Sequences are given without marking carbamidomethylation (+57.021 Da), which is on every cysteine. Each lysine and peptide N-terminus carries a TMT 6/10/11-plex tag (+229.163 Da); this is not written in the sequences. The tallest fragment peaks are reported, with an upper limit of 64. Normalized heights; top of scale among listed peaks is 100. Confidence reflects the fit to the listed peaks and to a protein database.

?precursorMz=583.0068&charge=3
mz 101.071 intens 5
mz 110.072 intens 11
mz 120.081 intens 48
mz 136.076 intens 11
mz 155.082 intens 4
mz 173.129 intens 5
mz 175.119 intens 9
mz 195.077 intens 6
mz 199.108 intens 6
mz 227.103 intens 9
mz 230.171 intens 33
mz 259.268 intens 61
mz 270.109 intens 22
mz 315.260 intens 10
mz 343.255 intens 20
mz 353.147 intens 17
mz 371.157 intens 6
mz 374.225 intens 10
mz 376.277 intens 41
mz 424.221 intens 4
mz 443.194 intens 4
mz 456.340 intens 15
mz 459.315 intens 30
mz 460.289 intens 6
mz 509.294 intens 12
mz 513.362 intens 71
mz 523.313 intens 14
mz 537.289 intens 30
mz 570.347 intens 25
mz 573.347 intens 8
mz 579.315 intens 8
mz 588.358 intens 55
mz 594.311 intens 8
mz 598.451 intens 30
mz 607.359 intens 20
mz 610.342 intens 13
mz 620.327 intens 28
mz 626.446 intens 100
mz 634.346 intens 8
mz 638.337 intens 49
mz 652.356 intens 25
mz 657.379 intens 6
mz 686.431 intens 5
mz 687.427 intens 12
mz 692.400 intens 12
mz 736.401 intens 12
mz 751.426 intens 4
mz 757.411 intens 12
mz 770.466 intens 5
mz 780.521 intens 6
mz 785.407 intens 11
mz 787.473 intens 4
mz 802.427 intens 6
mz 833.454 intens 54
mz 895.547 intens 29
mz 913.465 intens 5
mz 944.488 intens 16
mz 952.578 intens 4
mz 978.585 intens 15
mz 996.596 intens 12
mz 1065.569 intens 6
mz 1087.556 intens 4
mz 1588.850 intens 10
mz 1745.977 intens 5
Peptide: IIGLPGDTVEM[+15.9949]K
Match confidence: near certain, 99%
Elemental formula: C72[13C]8H137N15[15N]2O23S | Theoretical neutral mass: 1746.0003 Da | Precursor error: -1.0 ppm | Share of listed intensity explained: 49% | Protein's organism: Bacillus subtilis | Measured neutral mass: 1745.999 Da | Order not fixed by the main ion series: P5-G6
Fragment ions:
mz 101.071 intens 5 <n/a>
mz 110.072 intens 11 <n/a>
mz 120.081 intens 48 <n/a>
mz 136.076 intens 11 <n/a>
mz 155.082 intens 4 <n/a>
mz 173.129 intens 5 <n/a>
mz 175.119 intens 9 <n/a>
mz 195.077 intens 6 <n/a>
mz 199.108 intens 6 <n/a>
mz 227.103 intens 9 <n/a>
mz 230.171 intens 33 <intact tag>
mz 259.268 intens 61 <n/a>
mz 270.109 intens 22 <int PGD>
mz 315.260 intens 10 <a(1)>
mz 343.255 intens 20 <b(1)>
mz 353.147 intens 17 <n/a>
mz 371.157 intens 6 <int PGDT>
mz 374.225 intens 10 <n/a>
mz 376.277 intens 41 <y(1)>
mz 424.221 intens 4 <n/a>
mz 443.194 intens 4 <n/a>
mz 456.340 intens 15 <b(2)>
mz 459.315 intens 30 <y(2)-CH4SO>
mz 460.289 intens 6 <n/a>
mz 509.294 intens 12 <n/a>
mz 513.362 intens 71 <b(3)>
mz 523.313 intens 14 <y(2)>
mz 537.289 intens 30 <n/a>
mz 570.347 intens 25 <n/a>
mz 573.347 intens 8 <n/a>
mz 579.315 intens 8 <n/a>
mz 588.358 intens 55 <y(3)-CH4SO>
mz 594.311 intens 8 <n/a>
mz 598.451 intens 30 <a(4)>
mz 607.359 intens 20 <n/a>
mz 610.342 intens 13 <n/a>
mz 620.327 intens 28 <n/a>
mz 626.446 intens 100 <b(4)>
mz 634.346 intens 8 <y(3)-H2O>
mz 638.337 intens 49 <n/a>
mz 652.356 intens 25 <y(3)>
mz 657.379 intens 6 <n/a>
mz 686.431 intens 5 <n/a>
mz 687.427 intens 12 <y(4)-CH4SO>
mz 692.400 intens 12 <n/a>
mz 736.401 intens 12 <n/a>
mz 751.426 intens 4 <y(4)>
mz 757.411 intens 12 <n/a>
mz 770.466 intens 5 <n/a>
mz 780.521 intens 6 <b(6)>
mz 785.407 intens 11 <n/a>
mz 787.473 intens 4 <n/a>
mz 802.427 intens 6 <n/a>
mz 833.454 intens 54 <n/a>
mz 895.547 intens 29 <b(7)>
mz 913.465 intens 5 <n/a>
mz 944.488 intens 16 <n/a>
mz 952.578 intens 4 <n/a>
mz 978.585 intens 15 <b(8)-H2O>
mz 996.596 intens 12 <b(8)>
mz 1065.569 intens 6 <n/a>
mz 1087.556 intens 4 <n/a>
mz 1588.850 intens 10 <n/a>
mz 1745.977 intens 5 <n/a>
Another precursor seems to contribute: SGYTFQPEFSVVR, charge 3, m/z 582.64; its peaks: y(1) 175.12, b(2) 374.23, y(4) 460.29, b(3) 537.29, y(5) 607.36, b(4) 638.34, y(6) 736.40, b(5) 785.41, y(7) 833.45, b(6) 913.47

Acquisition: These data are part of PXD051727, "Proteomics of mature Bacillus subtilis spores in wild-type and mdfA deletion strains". The sample analysed here came from Bacillus subtilis PY79. Experimental condition: strain: PY79; material: mature spores; extract: high pH reversed-phase peptide fraction; fraction: 4. The enzyme used for digestion was trypsin. MS used: Orbitrap Fusion.